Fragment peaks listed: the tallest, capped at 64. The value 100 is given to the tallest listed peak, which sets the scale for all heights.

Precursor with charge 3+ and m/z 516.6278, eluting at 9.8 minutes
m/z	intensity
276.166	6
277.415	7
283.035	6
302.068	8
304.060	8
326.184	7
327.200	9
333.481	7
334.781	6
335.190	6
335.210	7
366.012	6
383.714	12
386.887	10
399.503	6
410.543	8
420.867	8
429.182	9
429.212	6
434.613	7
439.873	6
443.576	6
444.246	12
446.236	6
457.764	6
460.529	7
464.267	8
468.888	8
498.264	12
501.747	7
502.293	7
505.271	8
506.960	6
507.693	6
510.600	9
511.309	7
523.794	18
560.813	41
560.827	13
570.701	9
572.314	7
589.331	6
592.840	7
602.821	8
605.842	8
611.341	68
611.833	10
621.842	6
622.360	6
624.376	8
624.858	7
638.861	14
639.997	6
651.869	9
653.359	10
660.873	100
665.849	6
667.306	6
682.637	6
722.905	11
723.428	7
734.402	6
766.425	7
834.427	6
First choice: NIVTPRTPPPSQGKG-[-0.9840] - good
Bond coverage: 6 of 14; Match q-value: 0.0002; Source protein: Myelin basic protein (Mbp, P04370); Protein positions: 223-237; Protein's organism: Mus musculus; Measured neutral mass: 1546.862 Da
Annotated peaks: 660.873 -> y13²⁺ | 611.341 -> y12²⁺ | 560.813 -> y11²⁺ | 498.264 -> internal-PSQGK | 383.714 -> y8²⁺ | 327.200 -> b3 | 651.869 -> y13-H2O²⁺ | 602.821 -> y12-NH3²⁺ | 572.314 -> y6 | 766.425 -> y8 | 326.184 -> y7-H2O²⁺ | 335.190 -> y7²⁺

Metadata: Taxon: Mus musculus. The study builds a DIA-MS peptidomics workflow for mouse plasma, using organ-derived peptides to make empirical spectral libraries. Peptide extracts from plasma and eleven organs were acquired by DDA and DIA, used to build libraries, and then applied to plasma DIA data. Sample conditions: material: cerebellum; extract: endogenous peptide extract. Which protease was used? None; the peptides were measured undigested. The mass spectrometer used for acquisition was timsTOF HT.